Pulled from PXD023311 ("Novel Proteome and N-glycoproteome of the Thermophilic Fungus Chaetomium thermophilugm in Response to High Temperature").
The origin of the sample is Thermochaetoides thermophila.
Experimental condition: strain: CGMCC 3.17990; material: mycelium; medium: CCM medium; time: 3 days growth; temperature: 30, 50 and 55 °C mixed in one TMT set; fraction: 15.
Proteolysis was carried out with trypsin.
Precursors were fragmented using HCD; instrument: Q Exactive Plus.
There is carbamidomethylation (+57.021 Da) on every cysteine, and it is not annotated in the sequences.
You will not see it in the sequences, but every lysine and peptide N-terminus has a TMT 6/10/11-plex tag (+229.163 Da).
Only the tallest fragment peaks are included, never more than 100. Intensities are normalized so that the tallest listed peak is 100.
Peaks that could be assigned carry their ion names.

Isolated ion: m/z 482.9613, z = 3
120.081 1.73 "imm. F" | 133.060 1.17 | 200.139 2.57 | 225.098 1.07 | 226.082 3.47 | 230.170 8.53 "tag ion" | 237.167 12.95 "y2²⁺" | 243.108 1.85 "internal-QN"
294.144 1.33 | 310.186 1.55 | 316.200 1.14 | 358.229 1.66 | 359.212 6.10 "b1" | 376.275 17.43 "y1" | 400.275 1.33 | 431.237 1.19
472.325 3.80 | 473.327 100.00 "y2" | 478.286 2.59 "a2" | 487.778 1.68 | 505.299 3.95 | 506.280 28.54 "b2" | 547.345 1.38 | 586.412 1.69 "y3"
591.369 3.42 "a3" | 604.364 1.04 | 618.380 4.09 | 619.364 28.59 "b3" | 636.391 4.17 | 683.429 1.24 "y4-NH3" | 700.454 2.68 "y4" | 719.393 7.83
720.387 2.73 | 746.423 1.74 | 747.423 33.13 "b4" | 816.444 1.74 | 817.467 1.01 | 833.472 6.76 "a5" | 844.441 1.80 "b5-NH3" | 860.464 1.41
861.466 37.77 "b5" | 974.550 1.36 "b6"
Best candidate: Q[+0.9840]FLQNLPK 98%
Modified residues: deamidation on Q1
Matched intensity: 85%
Bond coverage: 7 of 7
Source protein: Single-stranded DNA-binding protein (CTHT_0025560, G0S604)
Position in protein: 84-91
Measured neutral mass: 1445.862 Da
Stretches of unproven order: none